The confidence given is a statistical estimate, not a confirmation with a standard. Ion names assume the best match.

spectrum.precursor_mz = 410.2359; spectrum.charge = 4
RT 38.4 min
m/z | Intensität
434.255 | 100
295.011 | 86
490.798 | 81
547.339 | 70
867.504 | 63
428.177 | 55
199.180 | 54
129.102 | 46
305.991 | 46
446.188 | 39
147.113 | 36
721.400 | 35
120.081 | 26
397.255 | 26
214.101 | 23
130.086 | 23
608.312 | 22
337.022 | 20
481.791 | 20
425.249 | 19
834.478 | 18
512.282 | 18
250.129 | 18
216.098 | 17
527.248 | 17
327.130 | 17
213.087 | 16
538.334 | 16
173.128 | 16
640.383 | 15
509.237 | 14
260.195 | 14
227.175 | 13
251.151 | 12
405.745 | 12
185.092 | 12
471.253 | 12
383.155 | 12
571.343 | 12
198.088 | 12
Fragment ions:
* 129.102 = y1-H2O
* 130.086 = y1-NH3
* 147.113 = y1
* 198.088 = TN-H2O internal
* 199.180 = LL-CO internal
* 213.087 = b2-H2O
* 216.098 = TN internal
* 227.175 = LL internal
* 251.151 = HL internal
* 260.195 = y2
* 327.130 = b3-H2O
* 397.255 = y3
* 405.745 = y7++
* 425.249 = y8-H2O++
* 428.177 = b4-H2O
* 434.255 = y8++
* 446.188 = b4
* 481.791 = y9-H2O++
* 490.798 = y9++
* 512.282 = y4
* 527.248 = b5-H2O
* 538.334 = y10-H2O++
* 547.339 = y10++
* 640.383 = y5
* 867.504 = y8
Best match: ETNTVLLGGLKDHLK (prob. 99%)
Molecular formula: C72H124N20O23
Calculated mass: 1636.9148 Da
Intensity explained: 69%
Protein match: Glutamine--fructose-6-phosphate aminotransferase [isomerizing] 2 (GFPT2, O94808)
Species: Homo sapiens

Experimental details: Derived from Homo sapiens. Method used for fragmentation: HCD.